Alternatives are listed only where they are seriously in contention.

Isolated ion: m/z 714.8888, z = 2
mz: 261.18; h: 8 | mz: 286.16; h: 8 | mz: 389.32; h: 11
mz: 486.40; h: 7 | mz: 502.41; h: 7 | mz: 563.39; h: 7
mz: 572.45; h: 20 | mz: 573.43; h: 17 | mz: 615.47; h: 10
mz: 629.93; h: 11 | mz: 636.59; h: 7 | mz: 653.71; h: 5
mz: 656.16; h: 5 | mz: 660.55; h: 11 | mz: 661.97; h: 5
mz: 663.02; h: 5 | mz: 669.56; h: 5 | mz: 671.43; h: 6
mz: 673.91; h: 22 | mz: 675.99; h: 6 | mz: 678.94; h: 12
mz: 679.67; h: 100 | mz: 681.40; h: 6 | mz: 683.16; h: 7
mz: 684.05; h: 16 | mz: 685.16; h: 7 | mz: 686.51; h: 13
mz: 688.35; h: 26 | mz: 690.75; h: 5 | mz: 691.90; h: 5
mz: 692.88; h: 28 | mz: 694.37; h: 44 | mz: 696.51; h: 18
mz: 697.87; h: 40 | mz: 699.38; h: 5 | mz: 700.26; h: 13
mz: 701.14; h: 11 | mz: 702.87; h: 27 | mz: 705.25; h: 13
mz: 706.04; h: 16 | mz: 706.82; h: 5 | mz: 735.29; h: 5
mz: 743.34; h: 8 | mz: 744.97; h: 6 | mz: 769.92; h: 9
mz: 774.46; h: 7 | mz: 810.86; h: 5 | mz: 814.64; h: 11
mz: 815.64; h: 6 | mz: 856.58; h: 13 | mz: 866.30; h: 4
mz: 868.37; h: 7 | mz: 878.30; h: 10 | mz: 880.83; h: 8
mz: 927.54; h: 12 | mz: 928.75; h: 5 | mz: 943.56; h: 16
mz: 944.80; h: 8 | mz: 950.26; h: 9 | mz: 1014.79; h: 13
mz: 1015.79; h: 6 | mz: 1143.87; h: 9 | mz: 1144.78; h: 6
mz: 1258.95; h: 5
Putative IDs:
1. [Carbamidomethyl]-LDEAEQLALKGGK	45%
2. [Carbamidomethyl]-LDEAEQIALKGGK	45%
Mass alone cannot separate the I and L versions.
Measured neutral mass: 1427.763 Da
Labelled peaks for the first candidate:
261.18 y3
389.32 y4
502.41 y5
573.43 y6
686.51 y7
814.64 y8
943.56 y9
1014.79 y10
1143.87 y11
572.45 y11^2+
629.93 y12^2+
286.16 b2
486.40 b4
615.47 b5
743.34 b6
856.58 b7
927.54 b8
669.56 y7-17
706.04 p-18^2+
815.64 y8 isotope
1015.79 y10 isotope
1144.78 y11 isotope

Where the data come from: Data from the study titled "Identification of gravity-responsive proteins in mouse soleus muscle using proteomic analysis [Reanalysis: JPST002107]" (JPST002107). The biological material was derived from Mus musculus. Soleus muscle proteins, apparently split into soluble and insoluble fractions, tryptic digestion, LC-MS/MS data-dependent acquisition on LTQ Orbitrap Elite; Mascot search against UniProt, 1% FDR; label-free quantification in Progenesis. Sample conditions: strain: C57BL/6J; material: soleus muscle; treatment: hindlimb unloading. The digest was prepared with trypsin. The spectra were recorded on LTQ Orbitrap Elite. Expect fragment mass errors of up to 0.5 m/z.